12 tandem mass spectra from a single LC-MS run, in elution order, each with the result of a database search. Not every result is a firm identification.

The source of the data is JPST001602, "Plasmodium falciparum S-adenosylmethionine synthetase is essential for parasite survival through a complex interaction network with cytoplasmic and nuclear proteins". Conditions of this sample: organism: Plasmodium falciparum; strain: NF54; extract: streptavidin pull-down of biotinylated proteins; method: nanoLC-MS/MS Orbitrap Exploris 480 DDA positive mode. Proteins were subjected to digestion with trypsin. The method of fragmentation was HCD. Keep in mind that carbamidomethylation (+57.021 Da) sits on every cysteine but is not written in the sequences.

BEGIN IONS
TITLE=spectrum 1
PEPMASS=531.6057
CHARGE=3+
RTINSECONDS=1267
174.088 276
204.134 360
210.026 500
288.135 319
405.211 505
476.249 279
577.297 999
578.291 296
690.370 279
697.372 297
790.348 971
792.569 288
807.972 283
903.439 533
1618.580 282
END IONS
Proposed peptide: NSYRPGDIITASNGK
Confidence: fairly confident, 90%
Alternatives: none
Fragment ions: a2 (174.088), y2 (204.134), y4 (405.211), y5 (476.249), y6 (577.297), y7 (690.370), b7 (790.348), b8 (903.439)

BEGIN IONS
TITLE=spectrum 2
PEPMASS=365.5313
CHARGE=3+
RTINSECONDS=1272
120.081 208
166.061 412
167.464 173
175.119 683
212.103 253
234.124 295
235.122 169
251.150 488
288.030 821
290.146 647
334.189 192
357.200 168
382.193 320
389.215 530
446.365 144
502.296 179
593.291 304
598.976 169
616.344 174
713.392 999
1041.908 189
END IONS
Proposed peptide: MIHPNIVDR
Confidence: confident, 99%
Alternatives: none
Fragment ions: y1 (175.119), int. PN (212.103), int. HP (235.122), int. IH (251.150), y2 (290.146), y6++ (357.200), b3 (382.193), y3 (389.215), y4 (502.296), b5 (593.291), y5 (616.344), y6 (713.392)

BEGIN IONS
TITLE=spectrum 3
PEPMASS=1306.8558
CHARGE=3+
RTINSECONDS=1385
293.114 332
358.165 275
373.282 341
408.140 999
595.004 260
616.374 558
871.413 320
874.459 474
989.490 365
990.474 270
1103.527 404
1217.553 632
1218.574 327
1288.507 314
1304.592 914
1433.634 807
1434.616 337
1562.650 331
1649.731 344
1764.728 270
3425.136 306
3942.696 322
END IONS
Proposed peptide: YEDLEEEKEGENDDEEDSNSEESNNDEENELIK
Confidence: fairly confident, 90%
Alternatives: none
Fragment ions: b2 (293.114), y3 (373.282), b3 (408.140), y5 (616.374), y7 (874.459), y8 (989.490), y9 (1103.527), y10 (1217.553), y11 (1304.592), y12 (1433.634), y14 (1649.731)

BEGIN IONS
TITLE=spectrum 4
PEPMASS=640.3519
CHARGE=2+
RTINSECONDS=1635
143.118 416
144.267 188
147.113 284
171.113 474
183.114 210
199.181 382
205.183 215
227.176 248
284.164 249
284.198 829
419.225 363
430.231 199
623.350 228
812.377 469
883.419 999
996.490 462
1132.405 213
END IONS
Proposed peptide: GILIATYEQGSK
Confidence: confident, 99%
Alternatives: none
Fragment ions: a2 (143.118), y1 (147.113), b2 (171.113), int. IL-CO (199.181), int. IL (227.176), b3 (284.198), y4 (419.225), y7 (812.377), y8 (883.419), y9 (996.490)

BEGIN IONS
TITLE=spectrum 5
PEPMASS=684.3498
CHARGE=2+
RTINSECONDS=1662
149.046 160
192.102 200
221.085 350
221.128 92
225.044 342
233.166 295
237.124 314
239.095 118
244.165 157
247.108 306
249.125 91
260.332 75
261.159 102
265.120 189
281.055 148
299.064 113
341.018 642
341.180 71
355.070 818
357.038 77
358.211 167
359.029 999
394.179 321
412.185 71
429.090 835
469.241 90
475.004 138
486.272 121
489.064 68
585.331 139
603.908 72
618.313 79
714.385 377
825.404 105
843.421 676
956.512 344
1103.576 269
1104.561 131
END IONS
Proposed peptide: YTFIEEVQNPK
Confidence: confident, 99%
Alternatives: none
Fragment ions: a2 (237.124), y2 (244.165), b2-H2O (247.108), b2 (265.120), y3-NH3 (341.180), y3 (358.211), b3-H2O (394.179), b3 (412.185), y4-NH3 (469.241), y4 (486.272), y5 (585.331), y6 (714.385), y7-H2O (825.404), y7 (843.421), y8 (956.512), y9 (1103.576)

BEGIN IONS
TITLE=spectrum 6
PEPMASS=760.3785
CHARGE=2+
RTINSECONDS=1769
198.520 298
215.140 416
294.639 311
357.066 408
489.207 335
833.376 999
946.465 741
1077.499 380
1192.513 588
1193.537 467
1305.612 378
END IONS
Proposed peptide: ITIDMINEAEQSR
Confidence: fairly confident, 90%
Alternatives: none
Fragment ions: b2 (215.140), y7 (833.376), y8 (946.465), y9 (1077.499), y11 (1305.612)

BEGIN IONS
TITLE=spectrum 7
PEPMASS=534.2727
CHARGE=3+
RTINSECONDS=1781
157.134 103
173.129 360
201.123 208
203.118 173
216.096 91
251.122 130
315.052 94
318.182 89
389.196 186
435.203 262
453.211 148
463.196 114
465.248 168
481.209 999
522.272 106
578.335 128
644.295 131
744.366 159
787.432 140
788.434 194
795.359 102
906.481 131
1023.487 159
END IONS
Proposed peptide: ISIEDHNVDIFGNK
Confidence: confident, 99%
Alternatives: none
Fragment ions: a2 (173.129), b2 (201.123), y3 (318.182), y4 (465.248), y9++ (522.272), y5 (578.335), y11++ (644.295), y13++ (744.366), y8 (906.481), b9 (1023.487)

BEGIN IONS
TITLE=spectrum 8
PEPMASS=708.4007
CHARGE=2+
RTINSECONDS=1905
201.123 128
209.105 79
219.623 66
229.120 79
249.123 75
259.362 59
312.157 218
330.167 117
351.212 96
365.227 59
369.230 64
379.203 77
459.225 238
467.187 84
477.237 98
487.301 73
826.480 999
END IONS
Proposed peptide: DITFIPIESRPK
Confidence: fairly confident, 90%
Alternatives: none
Fragment ions: a2 (201.123), b2 (229.120), int. TF (249.123), b3-H2O (312.157), b3 (330.167), b4-H2O (459.225), b4 (477.237), y4 (487.301), y7 (826.480)

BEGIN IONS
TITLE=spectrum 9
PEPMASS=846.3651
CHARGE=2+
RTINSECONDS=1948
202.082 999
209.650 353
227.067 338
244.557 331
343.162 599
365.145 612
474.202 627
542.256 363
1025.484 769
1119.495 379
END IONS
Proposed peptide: SNYMGNPWTEYMAK
Confidence: tentative, 60%
Alternatives: none
Fragment ions: b2 (202.082), b3 (365.145), y8 (1025.484)

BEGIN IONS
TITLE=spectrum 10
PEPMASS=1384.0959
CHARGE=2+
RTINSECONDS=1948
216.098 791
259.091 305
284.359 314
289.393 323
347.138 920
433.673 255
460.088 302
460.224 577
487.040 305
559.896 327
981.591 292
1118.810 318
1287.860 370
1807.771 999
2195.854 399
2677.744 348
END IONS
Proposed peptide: SQMILEEEPEENFEEDADEELNK
Confidence: tentative, 60%
Alternatives: none
Fragment ions: b2 (216.098), int. EE (259.091), b3 (347.138), b4 (460.224), y15 (1807.771)

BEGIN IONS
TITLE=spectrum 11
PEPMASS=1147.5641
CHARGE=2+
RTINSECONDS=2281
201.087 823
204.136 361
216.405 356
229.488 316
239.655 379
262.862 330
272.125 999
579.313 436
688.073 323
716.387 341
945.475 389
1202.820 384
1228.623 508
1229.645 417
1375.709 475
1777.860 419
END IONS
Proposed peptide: AEAVFADNTFGEVNLHDFIGK
Confidence: fairly confident, 90%
Alternatives: none
Fragment ions: b2 (201.087), y2 (204.136), b3 (272.125), y5 (579.313), y6 (716.387), y11 (1228.623), y12 (1375.709)

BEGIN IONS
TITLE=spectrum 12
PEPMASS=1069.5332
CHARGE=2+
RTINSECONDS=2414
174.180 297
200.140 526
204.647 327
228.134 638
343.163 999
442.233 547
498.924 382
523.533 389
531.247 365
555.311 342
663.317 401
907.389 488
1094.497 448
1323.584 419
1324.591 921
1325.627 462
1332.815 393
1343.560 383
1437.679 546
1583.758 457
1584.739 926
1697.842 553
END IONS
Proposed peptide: NIDVLFLTESVDESCIQR
Confidence: fairly confident, 90%
Alternatives: none
Fragment ions: a2 (200.140), b2 (228.134), b3 (343.163), b4 (442.233), b5 (555.311), y5 (663.317), y7 (907.389), y11 (1323.584), y13 (1583.758)